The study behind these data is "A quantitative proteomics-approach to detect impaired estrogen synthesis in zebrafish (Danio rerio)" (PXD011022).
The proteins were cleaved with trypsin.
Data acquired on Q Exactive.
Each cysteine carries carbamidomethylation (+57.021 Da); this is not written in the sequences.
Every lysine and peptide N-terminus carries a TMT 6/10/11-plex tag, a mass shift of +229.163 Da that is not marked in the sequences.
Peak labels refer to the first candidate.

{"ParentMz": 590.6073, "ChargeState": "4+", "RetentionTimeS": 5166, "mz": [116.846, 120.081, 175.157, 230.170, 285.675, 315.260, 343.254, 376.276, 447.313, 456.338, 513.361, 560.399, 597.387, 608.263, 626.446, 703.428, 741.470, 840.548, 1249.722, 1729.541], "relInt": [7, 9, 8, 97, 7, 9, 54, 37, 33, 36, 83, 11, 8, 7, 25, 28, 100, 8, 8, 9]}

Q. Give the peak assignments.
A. y(1) at 376.276, y(2) at 447.313, y(3) at 560.399, y(6)^2+ at 597.387, y(8)^2+ at 703.428, b(1) at 343.254, b(2) at 456.338, b(3) at 513.361, b(4) at 626.446, b(5) at 741.470, a(1) at 315.260, imm. F at 120.081, tag ion at 230.170

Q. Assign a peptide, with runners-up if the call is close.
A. IIGIDVNPDKFEIAK
How sure: very high
Other candidates: none close

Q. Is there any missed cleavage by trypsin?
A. Uncut after K10; total 1.

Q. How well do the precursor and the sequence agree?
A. The calculated m/z is 590.6106, so the error is -5.5 ppm.

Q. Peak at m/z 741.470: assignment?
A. What appears at m/z 741.470 is b(5), namely the first 5 residues (IIGID), charge 1+.

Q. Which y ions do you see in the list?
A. y1, y2, y3, y6 and y8.